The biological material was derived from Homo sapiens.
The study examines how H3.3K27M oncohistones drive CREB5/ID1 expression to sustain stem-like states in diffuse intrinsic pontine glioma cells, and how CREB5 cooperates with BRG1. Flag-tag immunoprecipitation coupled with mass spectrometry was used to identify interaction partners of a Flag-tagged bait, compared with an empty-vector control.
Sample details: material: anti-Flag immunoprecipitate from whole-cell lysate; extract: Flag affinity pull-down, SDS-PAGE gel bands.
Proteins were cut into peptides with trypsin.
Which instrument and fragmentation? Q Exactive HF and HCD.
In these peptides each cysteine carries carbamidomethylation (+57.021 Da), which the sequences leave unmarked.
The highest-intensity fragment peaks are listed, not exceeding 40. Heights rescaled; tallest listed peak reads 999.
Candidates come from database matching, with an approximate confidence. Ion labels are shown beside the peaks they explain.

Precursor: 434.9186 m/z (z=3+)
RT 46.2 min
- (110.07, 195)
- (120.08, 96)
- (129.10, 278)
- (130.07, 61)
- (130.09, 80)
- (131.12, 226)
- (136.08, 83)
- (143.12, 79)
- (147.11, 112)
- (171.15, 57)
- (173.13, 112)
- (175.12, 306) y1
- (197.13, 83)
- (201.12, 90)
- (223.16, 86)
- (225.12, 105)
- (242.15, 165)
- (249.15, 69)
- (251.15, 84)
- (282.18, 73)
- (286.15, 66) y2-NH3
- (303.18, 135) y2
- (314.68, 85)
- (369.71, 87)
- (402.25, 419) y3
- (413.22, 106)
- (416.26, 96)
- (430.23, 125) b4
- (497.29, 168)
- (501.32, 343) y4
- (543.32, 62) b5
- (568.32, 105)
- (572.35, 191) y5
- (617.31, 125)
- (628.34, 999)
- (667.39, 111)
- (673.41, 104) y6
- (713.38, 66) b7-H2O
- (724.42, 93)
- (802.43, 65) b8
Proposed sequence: KATEISTAVVQR
Confidence: 0.99
Alternatives: n/a
Chemical formula: C55H99N17O19
Precursor error: +2.8 ppm
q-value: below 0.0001
Precursor neutral mass: 1301.734 Da